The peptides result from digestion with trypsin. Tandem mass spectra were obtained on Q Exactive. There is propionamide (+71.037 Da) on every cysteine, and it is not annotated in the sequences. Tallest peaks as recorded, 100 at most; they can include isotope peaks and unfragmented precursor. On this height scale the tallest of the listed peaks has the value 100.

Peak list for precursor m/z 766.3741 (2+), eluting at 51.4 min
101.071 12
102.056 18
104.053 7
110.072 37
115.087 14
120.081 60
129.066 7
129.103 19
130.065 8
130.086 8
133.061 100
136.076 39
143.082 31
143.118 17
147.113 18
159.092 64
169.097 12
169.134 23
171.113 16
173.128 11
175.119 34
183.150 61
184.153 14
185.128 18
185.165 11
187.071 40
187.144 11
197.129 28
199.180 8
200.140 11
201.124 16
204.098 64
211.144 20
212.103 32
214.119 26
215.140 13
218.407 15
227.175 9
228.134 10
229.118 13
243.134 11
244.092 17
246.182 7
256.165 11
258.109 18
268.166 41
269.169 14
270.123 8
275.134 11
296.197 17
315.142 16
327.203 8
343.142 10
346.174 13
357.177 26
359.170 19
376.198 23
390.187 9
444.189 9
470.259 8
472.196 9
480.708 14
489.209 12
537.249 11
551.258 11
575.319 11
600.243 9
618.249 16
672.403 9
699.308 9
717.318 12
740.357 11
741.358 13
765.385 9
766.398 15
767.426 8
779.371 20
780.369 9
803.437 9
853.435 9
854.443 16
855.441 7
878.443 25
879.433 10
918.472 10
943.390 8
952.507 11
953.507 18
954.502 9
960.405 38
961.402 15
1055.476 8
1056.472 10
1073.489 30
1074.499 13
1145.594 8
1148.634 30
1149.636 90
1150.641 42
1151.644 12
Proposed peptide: SSWQEVNELIAAAN
Probability correct: 99%
Theoretical neutral mass: 1530.7314 Da
Precursor error: +1.4 ppm
Explained intensity: 32%
Backbone bonds with an ion: 9 of 13
Cleavage: one end was not made by the enzyme
Assignments:
101.071 → imm. Q
102.056 → imm. E
133.061 → y1
159.092 → imm. W
187.071 → y2-NH3
204.098 → y2
214.119 → internal-AAA
256.165 → internal-IAA
258.109 → y3-NH3
275.134 → y3
327.203 → internal-IAAA
343.142 → b3-H2O
346.174 → y4
357.177 → internal-QEV
444.189 → internal-WQE
470.259 → internal-NELI
489.209 → b4
600.243 → b5-H2O
618.249 → b5
699.308 → b6-H2O
717.318 → b6
943.390 → b8-NH3
960.405 → b8
961.402 → b8 M+1
1055.476 → b9-H2O
1056.472 → b9-NH3
1073.489 → b9
1074.499 → b9 M+1